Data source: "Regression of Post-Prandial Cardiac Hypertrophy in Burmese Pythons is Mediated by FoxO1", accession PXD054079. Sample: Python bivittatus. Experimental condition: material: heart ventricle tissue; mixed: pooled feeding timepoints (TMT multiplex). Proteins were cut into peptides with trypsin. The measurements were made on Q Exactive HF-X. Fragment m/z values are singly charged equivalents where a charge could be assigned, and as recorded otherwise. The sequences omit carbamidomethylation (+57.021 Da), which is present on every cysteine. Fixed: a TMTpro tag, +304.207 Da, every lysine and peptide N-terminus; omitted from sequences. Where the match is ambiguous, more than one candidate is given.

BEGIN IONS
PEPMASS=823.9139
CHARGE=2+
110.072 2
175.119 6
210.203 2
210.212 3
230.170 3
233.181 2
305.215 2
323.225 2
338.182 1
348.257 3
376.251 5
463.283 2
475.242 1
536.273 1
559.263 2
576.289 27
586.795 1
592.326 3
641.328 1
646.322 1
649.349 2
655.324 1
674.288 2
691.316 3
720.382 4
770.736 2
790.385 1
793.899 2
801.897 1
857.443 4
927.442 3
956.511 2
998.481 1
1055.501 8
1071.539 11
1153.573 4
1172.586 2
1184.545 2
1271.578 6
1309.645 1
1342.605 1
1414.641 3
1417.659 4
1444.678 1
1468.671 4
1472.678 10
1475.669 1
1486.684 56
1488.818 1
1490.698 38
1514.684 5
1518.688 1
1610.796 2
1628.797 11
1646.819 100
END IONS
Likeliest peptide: ASEGAHVDTHYR (prob. 99%)
Modifications: only the fixed ones; Chemical formula: C64[13C]7H108N20[15N]2O23; Mass error: -0.0 ppm; Bonds covered: 11 of 11; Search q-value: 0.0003; Protein: NADH dehydrogenase [ubiquinone] 1 beta subcomplex subunit 2, mitochondrial (NDUFB2, A0A9F5MUP1); Taxon: Python bivittatus; Precursor neutral mass: 1645.813 Da; Residues the ladder does not order: none
Labelled peaks:
| m/z | ion |
|---|---|
| 175.12 | y1 |
| 338.18 | y2 |
| 475.24 | y3 |
| 576.29 | y4 |
| 691.32 | y5 |
| 790.39 | y6 |
| 927.44 | y7 |
| 998.48 | y8 |
| 1055.50 | y9 |
| 1184.55 | y10 |
| 1271.58 | y11 |
| 376.25 | b1 |
| 463.28 | b2 |
| 592.33 | b3 |
| 649.35 | b4 |
| 720.38 | b5 |
| 857.44 | b6 |
| 956.51 | b7 |
| 1071.54 | b8 |
| 536.27 | b8^2 |
| 1172.59 | b9 |
| 586.80 | b9^2 |
| 1309.65 | b10 |
| 655.32 | b10^2 |
| 559.26 | y4-NH3 |
| 674.29 | y5-NH3 |
| 646.32 | b10-H2O^2 |
| 348.26 | a1 |
| 1646.82 | prec |
| 110.07 | immonium H |
| 305.22 | tag ion |